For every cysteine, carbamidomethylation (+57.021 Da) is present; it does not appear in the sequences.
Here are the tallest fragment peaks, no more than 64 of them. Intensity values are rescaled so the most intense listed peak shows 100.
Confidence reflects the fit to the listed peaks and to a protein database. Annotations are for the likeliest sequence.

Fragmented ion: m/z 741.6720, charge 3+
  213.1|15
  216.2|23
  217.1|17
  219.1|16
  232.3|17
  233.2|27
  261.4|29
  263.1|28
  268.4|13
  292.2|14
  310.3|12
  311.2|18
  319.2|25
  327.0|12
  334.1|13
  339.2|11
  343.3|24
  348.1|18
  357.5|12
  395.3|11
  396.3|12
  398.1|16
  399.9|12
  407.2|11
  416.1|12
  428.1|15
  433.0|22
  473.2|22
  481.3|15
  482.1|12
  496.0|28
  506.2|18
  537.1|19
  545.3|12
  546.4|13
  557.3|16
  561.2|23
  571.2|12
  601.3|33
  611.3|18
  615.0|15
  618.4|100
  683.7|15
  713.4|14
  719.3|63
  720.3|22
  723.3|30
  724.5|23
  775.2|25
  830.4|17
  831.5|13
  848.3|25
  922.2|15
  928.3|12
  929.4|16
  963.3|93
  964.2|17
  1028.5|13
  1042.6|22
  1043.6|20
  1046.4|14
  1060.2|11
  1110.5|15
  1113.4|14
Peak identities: 216.2 b2 | 232.3 y2 | 263.1 b5(2+) | 319.2 y3 | 428.1 b4 | 433.0 y4 | 557.3 b11(2+) | 561.2 y5 | 601.3 y6-17 | 618.4 y6 | 719.3 y7 | 720.3 y7 iso1 | 775.2 b7 | 830.4 y8-18 | 848.3 y8 | 929.4 b9 | 963.3 y9 | 964.2 y9 iso1 | 1042.6 b10 | 1110.5 y10 | 1113.4 b11
Sequence: SKPDPYSPGLAM(+15.99)DETGQNSGR
How sure: 99%
Also possible: n/a
PTMs: oxidation on M12 | Molecular formula: C91H143N27O36S | Calculated monoisotopic mass: 2221.9910 Da | Intensity explained: 48% | Bond coverage: 15 of 20 | Cleavage: one end was not made by the enzyme | Order not fixed by the main ion series: S1-K2, P3-D4, Y6-S7, P8-G9, G20-R21

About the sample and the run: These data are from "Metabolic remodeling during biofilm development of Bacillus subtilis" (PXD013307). Origin (species): Bacillus subtilis subsp. subtilis NCIB 3610 = ATCC 6051 = DSM 10. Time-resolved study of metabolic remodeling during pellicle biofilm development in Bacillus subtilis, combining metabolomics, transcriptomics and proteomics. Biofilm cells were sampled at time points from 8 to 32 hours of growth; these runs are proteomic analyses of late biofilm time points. Experimental condition: strain: NCIB 3610; material: pellicle biofilm cells; time: 32 h. The sample was digested using trypsin. How were the ions fragmented? By HCD. The fragment scans are low resolution (about ±0.5 m/z).